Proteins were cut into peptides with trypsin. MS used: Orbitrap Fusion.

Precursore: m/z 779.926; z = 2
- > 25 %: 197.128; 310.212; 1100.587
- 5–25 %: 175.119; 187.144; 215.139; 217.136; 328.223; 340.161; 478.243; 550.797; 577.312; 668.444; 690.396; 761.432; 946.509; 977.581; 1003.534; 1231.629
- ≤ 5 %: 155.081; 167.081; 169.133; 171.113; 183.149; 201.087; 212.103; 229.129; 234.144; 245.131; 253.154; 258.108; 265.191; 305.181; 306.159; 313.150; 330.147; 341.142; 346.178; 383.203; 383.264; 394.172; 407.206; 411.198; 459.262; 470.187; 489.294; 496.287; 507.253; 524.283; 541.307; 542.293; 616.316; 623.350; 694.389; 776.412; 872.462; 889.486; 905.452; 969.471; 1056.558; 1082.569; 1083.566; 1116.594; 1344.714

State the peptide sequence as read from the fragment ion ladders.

Precursor m/z 779.926, charge 2+, neutral mass 1557.837 Da.

The y-ion series, read from the C-terminus, with a start of 19.018 (water plus a proton):
y1 175.119: +156.101 = R
y2 306.159: +131.040 = M
y3 407.206: +101.047 = T
y4 478.243: +71.037 = A
y5 577.312: +99.069 = V
y6 690.396: +113.084 = L/I
y7 761.432: +71.036 = A
y8 889.486: +128.054 = Q
y9 946.509: +57.023 = G
y10 1003.534: +57.025 = G
y11 1100.587: +97.053 = P
y12 1231.629: +131.042 = M
y13 1344.714: +113.085 = L/I
Subtracting the last y ion from MH+: 214.13 = possibly L/I + T (order not shown)

Stepping through the b ions from the N-terminus, beginning from a proton (1.007):
b2 215.139: +214.132 = possibly L/I + T (order not shown)
b3 328.223: +113.084 = L/I
b4 459.262: +131.039 = M

Together the steps give <214.132>LMPGGQALVATMR, with each open stretch written as its mass. L is written for L/I.

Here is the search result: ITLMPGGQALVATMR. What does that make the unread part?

IT accounts for the 214.132 gap (calc. 214.132).
The peptide's calculated mass is 1557.837 Da.

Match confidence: firm
Identified fragments:
155.081,internal PG
171.113,internal VA
175.119,y_1
187.144,a_2
197.128,b_2-H2O
212.103,internal PGG
215.139,b_2
217.136,internal LM-CO
245.131,internal LM
306.159,y_2
310.212,b_3-H2O
328.223,b_3
340.161,internal PGGQ
346.178,internal TLM
407.206,y_3
411.198,internal PGGQA
459.262,b_4
478.243,y_4
524.283,internal PGGQAL
550.797,y_11++
577.312,y_5
616.316,y_12++
690.396,y_6
761.432,y_7
872.462,y_8-NH3
889.486,y_8
946.509,y_9
1003.534,y_10
1082.569,y_11-H2O
1083.566,y_11-NH3
1100.587,y_11
1231.629,y_12
1344.714,y_13